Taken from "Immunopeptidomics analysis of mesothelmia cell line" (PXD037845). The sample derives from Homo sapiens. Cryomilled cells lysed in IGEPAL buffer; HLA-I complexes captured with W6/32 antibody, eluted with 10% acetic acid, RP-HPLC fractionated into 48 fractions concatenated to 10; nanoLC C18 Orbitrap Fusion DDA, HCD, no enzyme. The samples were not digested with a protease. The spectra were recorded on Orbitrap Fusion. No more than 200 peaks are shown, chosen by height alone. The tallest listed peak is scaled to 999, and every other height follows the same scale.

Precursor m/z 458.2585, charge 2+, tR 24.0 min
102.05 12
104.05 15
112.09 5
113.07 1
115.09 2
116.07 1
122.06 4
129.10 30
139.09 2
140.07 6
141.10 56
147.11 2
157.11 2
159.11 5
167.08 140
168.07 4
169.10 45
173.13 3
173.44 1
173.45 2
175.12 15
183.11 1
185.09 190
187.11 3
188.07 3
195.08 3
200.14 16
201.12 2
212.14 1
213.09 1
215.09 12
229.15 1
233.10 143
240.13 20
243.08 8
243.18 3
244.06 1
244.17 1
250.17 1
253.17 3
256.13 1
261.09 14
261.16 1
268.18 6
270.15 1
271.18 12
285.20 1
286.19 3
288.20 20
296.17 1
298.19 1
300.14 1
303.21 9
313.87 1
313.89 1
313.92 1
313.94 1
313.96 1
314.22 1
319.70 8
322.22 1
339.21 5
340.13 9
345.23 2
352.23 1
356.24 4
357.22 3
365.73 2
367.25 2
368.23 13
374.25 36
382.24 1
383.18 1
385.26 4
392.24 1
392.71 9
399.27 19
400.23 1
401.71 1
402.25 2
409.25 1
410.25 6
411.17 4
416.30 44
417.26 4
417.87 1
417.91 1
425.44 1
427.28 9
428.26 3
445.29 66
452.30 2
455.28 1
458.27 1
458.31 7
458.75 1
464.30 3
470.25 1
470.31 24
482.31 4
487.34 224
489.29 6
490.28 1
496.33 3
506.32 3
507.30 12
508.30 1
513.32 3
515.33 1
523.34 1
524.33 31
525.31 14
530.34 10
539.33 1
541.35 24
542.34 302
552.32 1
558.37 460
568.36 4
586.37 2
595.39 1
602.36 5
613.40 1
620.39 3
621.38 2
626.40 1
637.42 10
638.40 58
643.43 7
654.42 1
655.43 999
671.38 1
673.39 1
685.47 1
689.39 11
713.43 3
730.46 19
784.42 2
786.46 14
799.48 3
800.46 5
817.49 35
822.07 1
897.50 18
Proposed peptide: EMPAAKRL, firm
PTMs: none
Elemental formula: C39H70N12O11S
Mass error: +1.8 ppm
Explained intensity: 67%
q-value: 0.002
Protein: General transcription factor IIF subunit 1 (GTF2F1, P35269)
Protein positions: 416-423
Protein's organism: Homo sapiens
Measured neutral mass: 914.502 Da
Residues the ladder does not order: none
Fragment assignments: 102.05 a1, 104.05 imm M, 112.09 imm R-17, 141.10 internal-PA-28, 169.10 internal-PA, 200.14 internal-AK, 233.10 a2, 240.13 internal-PAA, 243.08 b2-18, 244.17 y4^2, 261.09 b2, 271.18 y2-17, 285.20 internal-KR, 288.20 y2, 300.14 internal-MPA, 319.70 y6-17^2, 340.13 b3-18, 356.24 internal-AKR, 368.23 internal-PAAK, 392.71 b7^2, 399.27 y3-17, 411.17 b4-18, 416.30 y3, 427.28 internal-AAKR, 470.31 y4-17, 487.34 y4, 524.33 internal-PAAKR, 541.35 y5-17, 558.37 y5, 638.40 y6-17, 655.43 y6, 784.42 b7, 786.46 y7